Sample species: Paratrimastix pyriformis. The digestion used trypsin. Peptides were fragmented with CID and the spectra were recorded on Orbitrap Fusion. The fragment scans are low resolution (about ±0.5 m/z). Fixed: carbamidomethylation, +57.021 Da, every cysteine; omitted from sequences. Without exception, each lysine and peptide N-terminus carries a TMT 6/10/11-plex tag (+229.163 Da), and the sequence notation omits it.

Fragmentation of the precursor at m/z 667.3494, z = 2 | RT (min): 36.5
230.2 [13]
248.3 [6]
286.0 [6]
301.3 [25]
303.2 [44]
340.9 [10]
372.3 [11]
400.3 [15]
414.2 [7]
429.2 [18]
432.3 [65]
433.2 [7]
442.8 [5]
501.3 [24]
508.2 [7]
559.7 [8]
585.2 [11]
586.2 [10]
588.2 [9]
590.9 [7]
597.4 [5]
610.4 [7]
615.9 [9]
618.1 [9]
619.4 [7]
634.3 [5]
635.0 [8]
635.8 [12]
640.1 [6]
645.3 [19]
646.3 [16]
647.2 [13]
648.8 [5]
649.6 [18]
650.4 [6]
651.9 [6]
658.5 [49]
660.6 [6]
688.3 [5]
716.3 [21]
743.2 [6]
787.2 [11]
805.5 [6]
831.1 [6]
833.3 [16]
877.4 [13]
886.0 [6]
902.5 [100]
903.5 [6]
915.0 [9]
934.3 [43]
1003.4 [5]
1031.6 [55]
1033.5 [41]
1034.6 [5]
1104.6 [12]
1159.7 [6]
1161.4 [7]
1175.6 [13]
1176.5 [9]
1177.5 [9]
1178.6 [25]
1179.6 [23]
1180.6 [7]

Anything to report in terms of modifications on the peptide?
No.

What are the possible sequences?
- AVTSQADEQR	99%

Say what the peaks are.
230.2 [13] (unassigned)
248.3 [6] (unassigned)
286.0 [6] (unassigned)
301.3 [25] (b1)
303.2 [44] (y2)
340.9 [10] (unassigned)
372.3 [11] (a2)
400.3 [15] (b2)
414.2 [7] (y3-H2O)
429.2 [18] (unassigned)
432.3 [65] (y3)
433.2 [7] (y3 isotope)
442.8 [5] (unassigned)
501.3 [24] (b3)
508.2 [7] (unassigned)
559.7 [8] (unassigned)
585.2 [11] (unassigned)
586.2 [10] (unassigned)
588.2 [9] (b4)
590.9 [7] (unassigned)
597.4 [5] (unassigned)
610.4 [7] (unassigned)
615.9 [9] (unassigned)
618.1 [9] (y5)
619.4 [7] (unassigned)
634.3 [5] (unassigned)
635.0 [8] (unassigned)
635.8 [12] (unassigned)
640.1 [6] (unassigned)
645.3 [19] (unassigned)
646.3 [16] (unassigned)
647.2 [13] (unassigned)
648.8 [5] (unassigned)
649.6 [18] (unassigned)
650.4 [6] (unassigned)
651.9 [6] (unassigned)
658.5 [49] (precursor-H2O++)
660.6 [6] (unassigned)
688.3 [5] (a5)
716.3 [21] (b5)
743.2 [6] (unassigned)
787.2 [11] (unassigned)
805.5 [6] (unassigned)
831.1 [6] (unassigned)
833.3 [16] (y7)
877.4 [13] (unassigned)
886.0 [6] (unassigned)
902.5 [100] (b7)
903.5 [6] (b7 isotope)
915.0 [9] (unassigned)
934.3 [43] (y8)
1003.4 [5] (unassigned)
1031.6 [55] (b8)
1033.5 [41] (y9)
1034.6 [5] (y9 isotope)
1104.6 [12] (unassigned)
1159.7 [6] (b9)
1161.4 [7] (unassigned)
1175.6 [13] (unassigned)
1176.5 [9] (unassigned)
1177.5 [9] (unassigned)
1178.6 [25] (unassigned)
1179.6 [23] (unassigned)
1180.6 [7] (unassigned)

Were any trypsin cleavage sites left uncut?
No missed sites.

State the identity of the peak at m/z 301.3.
Assignment for m/z 301.3: b1, i.e. the first residue (A), charge 1+.

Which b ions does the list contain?
b1, b2, b3, b4, b5, b7, b8 and b9.

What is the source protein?
Uncharacterized protein (PAPYR_629, A0ABQ8UZ27), residues 823 to 832.